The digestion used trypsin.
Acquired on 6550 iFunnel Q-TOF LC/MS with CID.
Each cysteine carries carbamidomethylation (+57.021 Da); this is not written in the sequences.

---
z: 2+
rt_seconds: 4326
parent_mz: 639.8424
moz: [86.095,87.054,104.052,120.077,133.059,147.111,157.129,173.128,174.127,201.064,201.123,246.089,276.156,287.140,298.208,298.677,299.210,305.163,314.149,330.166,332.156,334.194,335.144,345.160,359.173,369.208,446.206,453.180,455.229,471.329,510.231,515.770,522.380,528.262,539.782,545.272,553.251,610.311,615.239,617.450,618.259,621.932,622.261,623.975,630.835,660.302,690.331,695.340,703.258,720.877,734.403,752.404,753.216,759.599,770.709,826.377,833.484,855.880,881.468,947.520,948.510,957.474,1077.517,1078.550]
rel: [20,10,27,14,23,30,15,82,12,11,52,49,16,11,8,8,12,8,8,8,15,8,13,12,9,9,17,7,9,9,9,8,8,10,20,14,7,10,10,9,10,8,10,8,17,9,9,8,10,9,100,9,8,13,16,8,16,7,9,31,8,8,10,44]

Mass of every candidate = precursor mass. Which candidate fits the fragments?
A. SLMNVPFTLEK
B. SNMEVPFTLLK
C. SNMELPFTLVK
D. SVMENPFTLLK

It's A: SLMNVPFTLEK. A count of matched b and y ions gives 10 for A, 1 for B, 1 for C and 1 for D.

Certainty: confident
Peak annotations:
86.095  immonium L/I
87.054  immonium N
104.052  immonium M
147.111  y1
173.128  a2
201.123  b2
246.089  int MN
276.156  y2
314.149  b3-H2O
345.160  int MNV
359.173  int LMN
446.206  b4
539.782  y9(2+)
545.272  b5
630.835  p-H2O(2+)
734.403  y6
833.484  y7
947.520  y8
1078.550  y9